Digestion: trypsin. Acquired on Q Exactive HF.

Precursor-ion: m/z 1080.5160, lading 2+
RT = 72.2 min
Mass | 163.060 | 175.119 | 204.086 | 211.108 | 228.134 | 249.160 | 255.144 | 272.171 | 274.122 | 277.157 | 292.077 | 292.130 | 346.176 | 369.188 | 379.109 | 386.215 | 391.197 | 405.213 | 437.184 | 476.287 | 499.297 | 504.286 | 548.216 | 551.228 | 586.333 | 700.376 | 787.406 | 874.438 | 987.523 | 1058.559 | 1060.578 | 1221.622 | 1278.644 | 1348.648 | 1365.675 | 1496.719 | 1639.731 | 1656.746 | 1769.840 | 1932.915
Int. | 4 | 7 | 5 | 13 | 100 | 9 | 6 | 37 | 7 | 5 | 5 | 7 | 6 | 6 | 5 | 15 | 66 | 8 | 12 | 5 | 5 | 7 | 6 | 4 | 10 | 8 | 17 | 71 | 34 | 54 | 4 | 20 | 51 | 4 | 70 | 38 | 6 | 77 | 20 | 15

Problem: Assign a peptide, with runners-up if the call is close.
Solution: VQYIC[Carbamidomethyl]MSGYAISSNSLNPR, secure

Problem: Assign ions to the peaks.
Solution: 175.119 -> y1; 272.171 -> y2; 386.215 -> y3; 499.297 -> y4; 586.333 -> y5; 700.376 -> y6; 787.406 -> y7; 874.438 -> y8; 987.523 -> y9; 1058.559 -> y10; 1221.622 -> y11; 1278.644 -> y12; 1365.675 -> y13; 1496.719 -> y14; 1656.746 -> y15; 1769.840 -> y16; 228.134 -> b2; 391.197 -> b3; 504.286 -> b4; 255.144 -> y2-NH3; 369.188 -> y3-NH3; 1348.648 -> y13-NH3; 1639.731 -> y15-NH3; 211.108 -> b2-NH3; 476.287 -> a4; 249.160 -> int YI-CO; 274.122 -> int IC[Carbamidomethyl]; 277.157 -> int YI; 292.077 -> int C[Carbamidomethyl]M; 292.130 -> int QY; 379.109 -> int C[Carbamidomethyl]MS; 405.213 -> int QYI; 437.184 -> int YIC[Carbamidomethyl]

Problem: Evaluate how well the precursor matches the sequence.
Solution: The theoretical value, m/z 1080.5143, yields a relative error of +1.6 ppm.